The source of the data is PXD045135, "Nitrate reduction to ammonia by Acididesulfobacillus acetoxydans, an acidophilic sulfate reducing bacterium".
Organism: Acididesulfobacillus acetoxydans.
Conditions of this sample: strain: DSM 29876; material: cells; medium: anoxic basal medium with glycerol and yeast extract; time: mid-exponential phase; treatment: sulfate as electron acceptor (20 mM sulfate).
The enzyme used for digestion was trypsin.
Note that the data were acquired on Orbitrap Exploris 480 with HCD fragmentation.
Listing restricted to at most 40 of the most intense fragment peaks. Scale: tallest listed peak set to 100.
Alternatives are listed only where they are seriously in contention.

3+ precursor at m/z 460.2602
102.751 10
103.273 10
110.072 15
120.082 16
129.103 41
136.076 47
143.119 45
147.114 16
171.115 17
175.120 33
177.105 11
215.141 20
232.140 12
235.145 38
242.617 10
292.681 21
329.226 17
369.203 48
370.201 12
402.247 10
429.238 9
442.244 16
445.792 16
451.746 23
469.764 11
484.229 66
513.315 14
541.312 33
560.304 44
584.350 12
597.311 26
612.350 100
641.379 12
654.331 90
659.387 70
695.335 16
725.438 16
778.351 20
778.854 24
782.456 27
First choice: GRDLVALGLDGHR
Confidence in the match: near certain
Formula: C58H99N21O18; Precursor error: +8.0 ppm; Intensity explained: 52%; Protein's organism: Acididesulfobacillus acetoxydans; Stretches of unproven order: G1-L4, G11-H12
Peaks accounted for:
110.072  imm H
143.119  internal-VA-CO
171.115  internal-VA
175.120  y1+
242.617  y4++
369.203  y3+
442.244  b4+
484.229  y4+
513.315  a5+
541.312  b5+
584.350  a6+
597.311  y5+
612.350  b6+
654.331  y6+
725.438  b7+
782.456  b8+